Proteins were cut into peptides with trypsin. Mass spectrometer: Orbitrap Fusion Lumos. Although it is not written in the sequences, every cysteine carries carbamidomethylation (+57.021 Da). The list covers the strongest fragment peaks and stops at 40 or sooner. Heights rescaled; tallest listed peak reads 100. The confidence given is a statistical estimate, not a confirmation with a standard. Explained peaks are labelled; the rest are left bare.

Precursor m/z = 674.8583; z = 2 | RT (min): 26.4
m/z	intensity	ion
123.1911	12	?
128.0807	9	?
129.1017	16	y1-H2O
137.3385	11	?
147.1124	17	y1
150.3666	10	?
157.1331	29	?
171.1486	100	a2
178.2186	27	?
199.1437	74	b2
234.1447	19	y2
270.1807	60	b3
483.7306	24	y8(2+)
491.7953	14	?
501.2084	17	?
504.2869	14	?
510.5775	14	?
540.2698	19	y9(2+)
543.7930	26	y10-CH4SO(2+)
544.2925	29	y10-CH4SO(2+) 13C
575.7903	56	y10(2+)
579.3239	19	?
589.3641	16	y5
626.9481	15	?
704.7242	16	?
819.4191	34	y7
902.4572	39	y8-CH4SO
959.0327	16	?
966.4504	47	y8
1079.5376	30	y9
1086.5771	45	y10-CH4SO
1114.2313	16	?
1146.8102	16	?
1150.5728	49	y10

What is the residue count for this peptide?
The peptide is 12 residues long.

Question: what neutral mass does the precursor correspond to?
Computed: 1347.702 Da. Method: (m/z − 1.00728) × 2.

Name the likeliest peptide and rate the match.
1) VVALM[Oxidation]DDLNKSK: 0.99

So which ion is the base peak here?
At m/z 171.1486 the ion is a2, which denotes the first 2 residues (VV), charge 1+, minus CO.